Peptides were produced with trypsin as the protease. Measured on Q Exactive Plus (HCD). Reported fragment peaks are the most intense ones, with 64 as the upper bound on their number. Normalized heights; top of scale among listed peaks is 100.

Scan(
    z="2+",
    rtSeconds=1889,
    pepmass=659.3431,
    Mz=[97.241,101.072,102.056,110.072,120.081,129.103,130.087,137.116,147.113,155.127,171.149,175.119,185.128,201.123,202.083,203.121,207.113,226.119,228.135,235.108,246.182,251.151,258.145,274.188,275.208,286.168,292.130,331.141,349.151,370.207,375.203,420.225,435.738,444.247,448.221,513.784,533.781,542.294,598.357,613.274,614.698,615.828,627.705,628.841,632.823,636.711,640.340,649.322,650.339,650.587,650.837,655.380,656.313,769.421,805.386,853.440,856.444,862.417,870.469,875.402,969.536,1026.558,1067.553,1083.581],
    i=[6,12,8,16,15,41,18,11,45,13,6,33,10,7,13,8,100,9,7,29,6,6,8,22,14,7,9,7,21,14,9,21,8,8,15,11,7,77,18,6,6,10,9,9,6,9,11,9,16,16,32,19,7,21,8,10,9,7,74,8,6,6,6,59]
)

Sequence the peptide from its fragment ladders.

Precursor (2+) at m/z 659.3431: neutral mass 1316.672 Da.

For the y series, read from the C-terminus and start from water plus a proton (19.018):
y1 147.113: +128.095 = K
y2 275.208: +128.095 = K
y 598.357: +323.149 = a gap (could be H + W, in either order)
y 655.380: +57.023 = G
y 769.421: +114.041 = N
y 870.469: +101.048 = T
y 969.536: +99.067 = V
y 1026.558: +57.022 = G
y 1083.581: +57.023 = G
The last y ion falls 234.10 short of MH+, which corresponds to a gap (could be A + Y, or F + S, or H + P, in either order)

b ladder, starting at 1.007 for a proton, read from the N-terminus:
b2 235.108: +234.101 = a gap (could be A + Y, or F + S, or H + P, in either order)
b3 292.130: +57.022 = G
b4 349.151: +57.021 = G
b5 448.221: +99.070 = V

Reading, N- to C-terminus: [234.101 Da]GGVTNG[323.149 Da]KK (unresolved stretches are given as masses).

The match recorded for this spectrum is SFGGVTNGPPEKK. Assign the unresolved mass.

SF weighs 234.100, for the gap of 234.101.
PPE weighs 323.148, for the gap of 323.149.
Total: 1316.672 Da calculated, 1316.672 Da from the precursor.

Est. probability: 99%
Explained peaks: 147.11 -> y1, 275.21 -> y2, 598.36 -> y5, 655.38 -> y6, 769.42 -> y7, 870.47 -> y8, 435.74 -> y8²⁺, 969.54 -> y9, 1026.56 -> y10, 513.78 -> y10²⁺, 1083.58 -> y11, 542.29 -> y11²⁺, 615.83 -> y12²⁺, 235.11 -> b2, 292.13 -> b3, 349.15 -> b4, 448.22 -> b5, 129.10 -> y1-H2O, 130.09 -> y1-NH3, 853.44 -> y8-NH3, 533.78 -> y11-NH3²⁺, 331.14 -> b4-H2O, 207.11 -> a2, 420.23 -> a5, 650.34 -> prec-H2O²⁺, 650.84 -> prec-NH3²⁺, 201.12 -> int(VT), 258.15 -> int(EK), 102.06 -> immonium E, 120.08 -> immonium F